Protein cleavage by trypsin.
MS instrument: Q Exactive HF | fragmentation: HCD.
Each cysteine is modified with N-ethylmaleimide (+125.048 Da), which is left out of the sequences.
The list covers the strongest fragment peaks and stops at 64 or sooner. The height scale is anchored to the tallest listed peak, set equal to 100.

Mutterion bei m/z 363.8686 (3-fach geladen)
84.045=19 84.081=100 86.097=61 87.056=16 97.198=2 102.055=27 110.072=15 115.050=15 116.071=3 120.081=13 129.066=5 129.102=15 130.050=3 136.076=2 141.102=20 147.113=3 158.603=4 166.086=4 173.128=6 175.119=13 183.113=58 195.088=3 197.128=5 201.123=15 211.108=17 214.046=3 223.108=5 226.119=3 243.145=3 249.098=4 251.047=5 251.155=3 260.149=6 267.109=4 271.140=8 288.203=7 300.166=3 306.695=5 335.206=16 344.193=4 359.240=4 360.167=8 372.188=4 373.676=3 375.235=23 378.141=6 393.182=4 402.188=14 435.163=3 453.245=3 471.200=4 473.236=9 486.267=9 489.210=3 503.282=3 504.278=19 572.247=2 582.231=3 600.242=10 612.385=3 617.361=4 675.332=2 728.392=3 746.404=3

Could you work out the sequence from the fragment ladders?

Precursor neutral mass is 1088.584 Da (m/z 363.8686, charge state 3+).

From a start of water plus a proton (19.018), the y ions read from the C-terminal end:
y1 175.119: +156.101 = R
y2 288.203: +113.084 = L/I
y3 375.235: +87.032 = S
y4 504.278: +129.043 = E
y5 617.361: +113.083 = L/I
y6 746.404: +129.043 = E
From the end of the y ladder to the whole peptide (MH+): 343.19 = an unread stretch

Start at 1.007 (a proton) and follow the b series from the N-terminus:
b(n) 344.193: +343.186 = an unread stretch
b(n) 473.236: +129.043 = E

These singly charged ions give only part of the sequence: [343.186 Da]ELESLR. L = Leu or Ile.

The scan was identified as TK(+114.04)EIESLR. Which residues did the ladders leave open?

343.186: TK(+114.04), 343.186 by calculation
Peptide mass: 1088.583 Da (calculated).

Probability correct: 0.99
Fragment annotation:
84.05	imm. E-H2O
86.10	imm. L/I
102.06	imm. E
175.12	y1
288.20	y2
344.19	b2
375.24	y3
473.24	b3
486.27	y4-H2O
504.28	y4
617.36	y5
728.39	y6-H2O
746.40	y6